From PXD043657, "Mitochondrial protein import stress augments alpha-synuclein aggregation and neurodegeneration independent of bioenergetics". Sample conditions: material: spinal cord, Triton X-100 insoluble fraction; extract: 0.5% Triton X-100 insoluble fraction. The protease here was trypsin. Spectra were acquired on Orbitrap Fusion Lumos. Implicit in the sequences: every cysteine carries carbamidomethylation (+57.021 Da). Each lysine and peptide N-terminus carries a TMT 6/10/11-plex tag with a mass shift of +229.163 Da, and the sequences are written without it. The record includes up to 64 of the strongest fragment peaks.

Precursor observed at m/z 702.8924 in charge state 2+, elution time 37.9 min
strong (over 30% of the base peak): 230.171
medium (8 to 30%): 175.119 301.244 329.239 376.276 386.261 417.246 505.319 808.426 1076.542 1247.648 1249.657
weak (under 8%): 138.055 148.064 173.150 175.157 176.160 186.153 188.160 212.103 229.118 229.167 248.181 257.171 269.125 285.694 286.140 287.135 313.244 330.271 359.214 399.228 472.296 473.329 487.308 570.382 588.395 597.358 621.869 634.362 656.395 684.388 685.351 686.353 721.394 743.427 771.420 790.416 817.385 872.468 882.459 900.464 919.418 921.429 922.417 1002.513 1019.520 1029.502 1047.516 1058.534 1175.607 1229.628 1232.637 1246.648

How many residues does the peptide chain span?
9 residues.

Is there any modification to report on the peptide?
The answer is no.

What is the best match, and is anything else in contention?
VGPNSSEEK
Confidence in the match: firm

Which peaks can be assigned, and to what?
230.17: whole tag, 269.13: int. GPN, 301.24: a1, 329.24: b1, 376.28: y1, 386.26: b2, 487.31: y2-H2O, 505.32: y2, 597.36: b4, 634.36: y3, 656.40: a5, 684.39: b5, 721.39: y4, 743.43: a6, 771.42: b6, 790.42: y5-H2O, 808.43: y5, 872.47: a7, 882.46: b7-H2O, 900.46: b7, 1019.52: y7, 1029.50: b8, 1058.53: y8-H2O, 1076.54: y8

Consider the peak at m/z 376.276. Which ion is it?
Peak m/z 376.276 -> y1: the last residue (K), charge 1+.

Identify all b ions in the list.
b1, b2, b4, b5, b6, b7 and b8.

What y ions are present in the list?
y1, y2, y3, y4, y5, y7 and y8.

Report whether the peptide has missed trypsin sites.
No, none.